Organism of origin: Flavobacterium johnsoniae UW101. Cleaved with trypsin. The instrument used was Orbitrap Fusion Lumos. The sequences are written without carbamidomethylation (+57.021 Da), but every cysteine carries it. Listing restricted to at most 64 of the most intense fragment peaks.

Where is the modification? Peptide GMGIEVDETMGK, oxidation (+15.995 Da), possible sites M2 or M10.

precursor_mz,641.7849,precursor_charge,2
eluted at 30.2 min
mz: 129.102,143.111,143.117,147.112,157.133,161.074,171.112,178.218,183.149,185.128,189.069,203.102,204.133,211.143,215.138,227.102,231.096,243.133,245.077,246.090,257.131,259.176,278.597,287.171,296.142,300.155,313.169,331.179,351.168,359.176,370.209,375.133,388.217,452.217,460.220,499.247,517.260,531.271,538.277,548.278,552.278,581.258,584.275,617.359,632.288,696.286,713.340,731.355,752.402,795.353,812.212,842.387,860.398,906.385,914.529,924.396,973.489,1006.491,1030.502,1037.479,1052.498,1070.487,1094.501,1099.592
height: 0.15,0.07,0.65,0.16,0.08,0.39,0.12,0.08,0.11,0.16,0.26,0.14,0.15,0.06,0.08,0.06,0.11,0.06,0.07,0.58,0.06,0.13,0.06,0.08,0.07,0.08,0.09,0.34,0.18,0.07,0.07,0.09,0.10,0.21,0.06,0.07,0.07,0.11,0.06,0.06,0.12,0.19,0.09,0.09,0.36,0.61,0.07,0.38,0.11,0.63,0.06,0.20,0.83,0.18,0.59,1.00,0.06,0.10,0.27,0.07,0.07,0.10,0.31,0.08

A fit to y6 at 696.286, y7 at 795.353 and y8 at 924.396 is obtained with M10 and not with M2. Modification site M10, peptide GMGIEVDETM(ox)GK.

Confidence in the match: 0.99
Fragment ions: y1-H2O = 129.10, int(GI-CO) = 143.12, y1 = 147.11, a2 = 161.07, int(GI) = 171.11, b2 = 189.07, int(ET-CO) = 203.10, y2 = 204.13, int(IE-CO) = 215.14, int(ET) = 231.10, int(IE) = 243.13, int(DE) = 245.08, b3 = 246.09, y3-CH4SO = 287.17, int(GIE) = 300.16, a4 = 331.18, y3 = 351.17, b4 = 359.18, y4-CH4SO = 388.22, y4 = 452.22, y5-CH4SO = 517.26, y5 = 581.26, y6-CH4SO = 632.29, y6 = 696.29, y7-CH4SO = 731.36, y7 = 795.35, y8-CH4SO = 860.40, y8-H2O = 906.39, y8 = 924.40, y10-CH4SO = 1030.50, y9 = 1037.48, y10 = 1094.50